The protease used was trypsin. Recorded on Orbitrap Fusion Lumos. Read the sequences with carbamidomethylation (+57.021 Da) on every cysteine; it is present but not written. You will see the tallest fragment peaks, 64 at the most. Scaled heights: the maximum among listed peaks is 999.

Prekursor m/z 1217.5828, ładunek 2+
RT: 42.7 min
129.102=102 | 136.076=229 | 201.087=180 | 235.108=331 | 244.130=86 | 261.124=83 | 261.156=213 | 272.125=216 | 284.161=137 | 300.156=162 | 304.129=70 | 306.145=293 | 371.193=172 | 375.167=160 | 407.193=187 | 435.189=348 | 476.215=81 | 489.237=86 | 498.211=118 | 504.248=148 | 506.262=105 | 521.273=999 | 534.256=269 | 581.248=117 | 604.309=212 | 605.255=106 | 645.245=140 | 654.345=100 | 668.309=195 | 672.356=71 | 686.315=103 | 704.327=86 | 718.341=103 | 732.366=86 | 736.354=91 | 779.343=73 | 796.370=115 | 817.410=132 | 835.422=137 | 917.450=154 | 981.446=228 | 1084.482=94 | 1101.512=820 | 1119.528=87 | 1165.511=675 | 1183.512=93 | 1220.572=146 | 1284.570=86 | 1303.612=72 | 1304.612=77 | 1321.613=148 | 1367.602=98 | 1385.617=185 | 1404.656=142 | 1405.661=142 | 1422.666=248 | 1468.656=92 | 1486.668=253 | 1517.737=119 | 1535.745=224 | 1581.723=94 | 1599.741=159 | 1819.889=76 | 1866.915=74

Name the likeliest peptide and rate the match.
YAAEVSTLLTTTW(ox)GQQM(ox)PYNK (prob. 90%)

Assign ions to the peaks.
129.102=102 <y1-H2O> | 136.076=229 <imm Y> | 201.087=180 <int. AE> | 235.108=331 <b2> | 244.130=86 <y2-NH3> | 261.124=83 <int. PY> | 261.156=213 <y2> | 272.125=216 <int. AAE> | 284.161=137 <?> | 300.156=162 <int. AEV> | 304.129=70 <int. TW(ox)> | 306.145=293 <b3> | 371.193=172 <int. AAEV> | 375.167=160 <int. PYN> | 407.193=187 <y3-NH3> | 435.189=348 <b4> | 476.215=81 <?> | 489.237=86 <?> | 498.211=118 <?> | 504.248=148 <y4-NH3> | 506.262=105 <a5> | 521.273=999 <y4> | 534.256=269 <b5> | 581.248=117 <?> | 604.309=212 <y5-CH4SO> | 605.255=106 <?> | 645.245=140 <?> | 654.345=100 <?> | 668.309=195 <y5> | 672.356=71 <?> | 686.315=103 <?> | 704.327=86 <b7-H2O> | 718.341=103 <?> | 732.366=86 <y6-CH4SO> | 736.354=91 <?> | 779.343=73 <y6-NH3> | 796.370=115 <y6> | 817.410=132 <b8-H2O> | 835.422=137 <b8> | 917.450=154 <y8-CH4SO> | 981.446=228 <y8> | 1084.482=94 <?> | 1101.512=820 <?> | 1119.528=87 <y9-CH4SO> | 1165.511=675 <?> | 1183.512=93 <y9> | 1220.572=146 <y10-CH4SO> | 1284.570=86 <y10> | 1303.612=72 <?> | 1304.612=77 <?> | 1321.613=148 <y11-CH4SO> | 1367.602=98 <y11-H2O> | 1385.617=185 <y11> | 1404.656=142 <?> | 1405.661=142 <?> | 1422.666=248 <y12-CH4SO> | 1468.656=92 <y12-H2O> | 1486.668=253 <y12> | 1517.737=119 <?> | 1535.745=224 <y13-CH4SO> | 1581.723=94 <?> | 1599.741=159 <y13> | 1819.889=76 <?> | 1866.915=74 <?>

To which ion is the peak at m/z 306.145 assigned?
m/z 306.145 is identified as b3, representing the first 3 residues (YAA), charge 1+.

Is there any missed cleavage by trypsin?
None present.

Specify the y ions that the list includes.
y2, y4, y5, y6, y8, y9, y10, y11, y12 and y13.

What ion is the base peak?
The ion observed at m/z 521.273 is y4. It represents the last 4 residues (PYNK), charge 1+.